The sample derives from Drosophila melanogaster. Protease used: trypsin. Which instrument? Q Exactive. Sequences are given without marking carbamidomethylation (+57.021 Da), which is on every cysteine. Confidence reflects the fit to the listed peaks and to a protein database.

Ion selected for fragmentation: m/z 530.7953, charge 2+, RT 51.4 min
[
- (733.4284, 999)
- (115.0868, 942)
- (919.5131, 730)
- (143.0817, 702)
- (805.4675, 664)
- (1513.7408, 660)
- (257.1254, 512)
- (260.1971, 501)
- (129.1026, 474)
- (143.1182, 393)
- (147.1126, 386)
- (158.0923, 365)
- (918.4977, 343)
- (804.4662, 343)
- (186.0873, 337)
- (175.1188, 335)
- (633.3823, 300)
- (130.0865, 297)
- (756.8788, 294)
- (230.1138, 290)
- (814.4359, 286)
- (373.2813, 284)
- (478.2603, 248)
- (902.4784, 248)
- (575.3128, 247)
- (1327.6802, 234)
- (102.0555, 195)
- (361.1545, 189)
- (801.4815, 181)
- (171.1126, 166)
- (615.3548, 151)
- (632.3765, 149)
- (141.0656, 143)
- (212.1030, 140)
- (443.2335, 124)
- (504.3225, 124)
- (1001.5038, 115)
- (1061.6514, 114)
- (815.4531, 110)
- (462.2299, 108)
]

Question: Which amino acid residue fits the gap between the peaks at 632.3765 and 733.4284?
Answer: The distance between the peaks is 101.0519, which fits the residue mass of threonine (T), 101.0477.

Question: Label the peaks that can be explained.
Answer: [(147.1126, "y1"), (260.1971, "y2"), (373.2813, "y3"), (504.3225, "y4"), (632.3765, "y5"), (733.4284, "y6"), (804.4662, "y7"), (143.0817, "b2"), (257.1254, "b3"), (129.1026, "y1-H2O"), (130.0865, "y1-NH3"), (615.3548, "y5-NH3"), (115.0868, "a2"), (158.0923, "internal-AN-CO"), (186.0873, "internal-AN"), (212.1030, "internal-TQ-H2O"), (230.1138, "internal-TQ"), (361.1545, "internal-TQM")]

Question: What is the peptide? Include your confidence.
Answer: AANATQMLLK
Match confidence: high, 99%

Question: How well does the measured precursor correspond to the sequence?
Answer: Calc. m/z 530.7946, error +1.3 ppm.

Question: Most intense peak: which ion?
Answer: The peak at m/z 733.4284 is y6: the last 6 residues (TQMLLK), charge 1+.

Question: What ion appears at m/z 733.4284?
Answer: The ion observed at m/z 733.4284 is y6. It represents the last 6 residues (TQMLLK), charge 1+.

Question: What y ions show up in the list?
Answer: y1, y2, y3, y4, y5, y6 and y7.